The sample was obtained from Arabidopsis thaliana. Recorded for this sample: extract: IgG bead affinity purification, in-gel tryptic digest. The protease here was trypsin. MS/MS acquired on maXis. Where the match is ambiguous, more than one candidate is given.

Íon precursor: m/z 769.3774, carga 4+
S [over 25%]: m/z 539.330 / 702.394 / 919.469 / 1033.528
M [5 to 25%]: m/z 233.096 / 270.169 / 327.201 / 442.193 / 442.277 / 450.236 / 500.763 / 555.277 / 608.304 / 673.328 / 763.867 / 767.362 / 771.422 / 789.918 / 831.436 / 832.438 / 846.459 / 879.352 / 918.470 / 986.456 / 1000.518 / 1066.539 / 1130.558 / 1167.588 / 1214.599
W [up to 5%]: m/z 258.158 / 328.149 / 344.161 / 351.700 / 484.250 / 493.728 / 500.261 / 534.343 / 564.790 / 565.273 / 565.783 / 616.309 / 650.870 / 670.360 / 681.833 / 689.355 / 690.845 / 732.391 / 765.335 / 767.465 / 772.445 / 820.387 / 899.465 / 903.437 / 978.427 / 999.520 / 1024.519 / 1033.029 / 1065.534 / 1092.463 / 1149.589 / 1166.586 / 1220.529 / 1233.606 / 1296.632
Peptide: LGHILKPGDQALGYDIYGANVNDNEMEK
Match confidence: 90%
Runners-up: none
Modified residues: none; Formula: C134H208N36O45S; Theoretical neutral mass: 3073.4815 Da; Mass error: -0.3 ppm; Precursor neutral mass: 3073.480 Da; Termini: one end was not made by the enzyme
Identified fragments: 879.352 = y7+, 978.427 = y8+, 1092.463 = y9+, 1220.529 = y11+, 534.343 = b5+, 650.870 = b13++, 732.391 = b14++, 789.918 = b15++, 846.459 = b16++, 919.469 = b17-NH3++